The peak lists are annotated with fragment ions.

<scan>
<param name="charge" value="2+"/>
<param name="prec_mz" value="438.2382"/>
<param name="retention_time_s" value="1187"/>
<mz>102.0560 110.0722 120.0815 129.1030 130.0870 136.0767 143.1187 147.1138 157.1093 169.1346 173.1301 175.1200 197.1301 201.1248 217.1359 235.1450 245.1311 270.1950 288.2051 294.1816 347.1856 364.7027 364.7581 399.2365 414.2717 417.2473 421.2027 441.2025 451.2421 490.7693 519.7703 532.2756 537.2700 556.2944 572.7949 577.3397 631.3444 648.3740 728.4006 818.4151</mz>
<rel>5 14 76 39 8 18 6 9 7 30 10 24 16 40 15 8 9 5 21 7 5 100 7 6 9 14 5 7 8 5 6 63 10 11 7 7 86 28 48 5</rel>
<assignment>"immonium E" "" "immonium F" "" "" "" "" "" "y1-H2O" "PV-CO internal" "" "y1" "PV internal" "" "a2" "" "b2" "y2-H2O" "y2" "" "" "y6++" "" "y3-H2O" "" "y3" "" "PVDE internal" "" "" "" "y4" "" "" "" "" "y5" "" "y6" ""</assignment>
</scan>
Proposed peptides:
* FPVDELR (0.99)
Precursor error: +8.0 ppm; Explained intensity: 66%; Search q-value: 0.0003; Source protein: Aspartate-semialdehyde dehydrogenase (asd, A0A8S0WH87); Position in protein: 26-32; Measured neutral mass: 874.462 Da; Stretches of unproven order: none

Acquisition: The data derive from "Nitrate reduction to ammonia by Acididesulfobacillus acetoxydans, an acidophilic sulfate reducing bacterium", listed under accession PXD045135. The origin of the sample is Acididesulfobacillus acetoxydans. Digest: trypsin. Instrument = Orbitrap Exploris 480; fragmentation = HCD.